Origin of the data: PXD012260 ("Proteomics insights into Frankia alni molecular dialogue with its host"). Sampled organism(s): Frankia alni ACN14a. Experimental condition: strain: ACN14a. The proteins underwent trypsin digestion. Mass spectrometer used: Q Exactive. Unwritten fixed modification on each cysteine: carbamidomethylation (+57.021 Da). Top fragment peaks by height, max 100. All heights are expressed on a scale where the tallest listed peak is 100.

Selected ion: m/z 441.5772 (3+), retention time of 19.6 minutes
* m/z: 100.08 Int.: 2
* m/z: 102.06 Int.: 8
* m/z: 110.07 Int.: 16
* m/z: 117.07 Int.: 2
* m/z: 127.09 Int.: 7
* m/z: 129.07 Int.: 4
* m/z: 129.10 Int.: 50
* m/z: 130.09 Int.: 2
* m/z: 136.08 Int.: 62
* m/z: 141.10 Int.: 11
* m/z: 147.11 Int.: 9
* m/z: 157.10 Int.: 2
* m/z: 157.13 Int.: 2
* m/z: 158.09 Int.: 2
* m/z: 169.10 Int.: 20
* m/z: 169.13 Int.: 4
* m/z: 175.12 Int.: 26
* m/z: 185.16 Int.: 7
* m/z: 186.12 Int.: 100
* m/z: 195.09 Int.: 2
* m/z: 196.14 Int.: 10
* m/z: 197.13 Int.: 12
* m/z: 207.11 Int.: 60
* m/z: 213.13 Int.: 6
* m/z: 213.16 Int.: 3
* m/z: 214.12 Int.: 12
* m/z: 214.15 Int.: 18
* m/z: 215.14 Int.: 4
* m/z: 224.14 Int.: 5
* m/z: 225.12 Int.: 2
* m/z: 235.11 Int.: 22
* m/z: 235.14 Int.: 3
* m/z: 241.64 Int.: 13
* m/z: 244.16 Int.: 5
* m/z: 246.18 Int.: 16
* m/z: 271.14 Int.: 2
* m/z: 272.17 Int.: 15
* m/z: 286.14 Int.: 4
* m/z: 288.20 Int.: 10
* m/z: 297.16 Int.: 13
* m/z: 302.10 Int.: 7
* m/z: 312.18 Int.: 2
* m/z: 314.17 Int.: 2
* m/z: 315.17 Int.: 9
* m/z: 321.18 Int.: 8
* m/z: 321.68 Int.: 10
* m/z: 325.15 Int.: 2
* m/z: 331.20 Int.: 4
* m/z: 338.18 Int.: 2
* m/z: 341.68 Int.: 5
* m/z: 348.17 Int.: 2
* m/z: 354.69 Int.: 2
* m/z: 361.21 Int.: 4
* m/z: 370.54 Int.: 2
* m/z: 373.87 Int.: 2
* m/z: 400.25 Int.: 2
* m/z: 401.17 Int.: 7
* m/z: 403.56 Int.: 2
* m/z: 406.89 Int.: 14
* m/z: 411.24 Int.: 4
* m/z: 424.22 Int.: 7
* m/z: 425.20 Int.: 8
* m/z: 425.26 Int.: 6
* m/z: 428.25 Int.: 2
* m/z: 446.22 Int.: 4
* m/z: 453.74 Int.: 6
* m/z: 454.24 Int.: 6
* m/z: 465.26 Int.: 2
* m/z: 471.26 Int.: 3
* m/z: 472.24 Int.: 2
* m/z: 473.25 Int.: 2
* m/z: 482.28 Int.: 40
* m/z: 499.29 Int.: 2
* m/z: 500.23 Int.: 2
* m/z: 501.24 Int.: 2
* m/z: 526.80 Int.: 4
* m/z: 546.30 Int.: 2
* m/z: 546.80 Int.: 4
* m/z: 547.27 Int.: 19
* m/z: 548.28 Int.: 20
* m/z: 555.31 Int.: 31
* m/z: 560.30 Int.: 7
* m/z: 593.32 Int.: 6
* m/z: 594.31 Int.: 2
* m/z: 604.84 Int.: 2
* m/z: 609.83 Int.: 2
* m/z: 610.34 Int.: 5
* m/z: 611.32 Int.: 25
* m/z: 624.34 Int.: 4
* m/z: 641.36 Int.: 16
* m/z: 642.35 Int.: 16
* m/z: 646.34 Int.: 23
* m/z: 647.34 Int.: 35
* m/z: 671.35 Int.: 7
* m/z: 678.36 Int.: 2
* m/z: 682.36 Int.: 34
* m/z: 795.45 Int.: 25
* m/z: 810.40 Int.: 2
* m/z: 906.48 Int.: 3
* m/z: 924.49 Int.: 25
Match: NVGKELAEGHIR (prob. 99%)
Molecular formula: C56H95N19O18
Calculated monoisotopic mass: 1321.7102 Da
Precursor error: -0.4 ppm
Intensity explained: 50%
Backbone bonds with an ion: 11 of 11
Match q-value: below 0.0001
From protein: 3'-phosphate/5'-hydroxy nucleic acid ligase (FRAAL4283, Q0RHU8)
Position in protein: 180-191
Marked peaks: [(175.12, "y1"), (288.20, "y2"), (425.26, "y3"), (213.13, "y3++"), (482.28, "y4"), (241.64, "y4++"), (611.32, "y5"), (682.36, "y6"), (341.68, "y6++"), (795.45, "y7"), (924.49, "y8"), (526.80, "y9++"), (555.31, "y10++"), (370.54, "y10+++"), (604.84, "y11++"), (403.56, "y11+++"), (214.12, "b2"), (271.14, "b3"), (641.36, "b6"), (321.18, "b6++"), (158.09, "y1-NH3"), (465.26, "y4-NH3"), (593.32, "y5-H2O"), (594.31, "y5-NH3"), (297.16, "y5-H2O++"), (906.48, "y8-H2O"), (453.74, "y8-H2O++"), (454.24, "y8-NH3++"), (546.30, "y10-H2O++"), (546.80, "y10-NH3++"), (624.34, "b6-NH3"), (312.18, "b6-H2O++"), (186.12, "a2"), (129.10, "internal-VG-CO"), (157.10, "internal-VG"), (195.09, "internal-GH"), (314.17, "internal-ELA"), (315.17, "internal-GKE"), (428.25, "internal-GKEL"), (102.06, "imm E"), (110.07, "imm H")]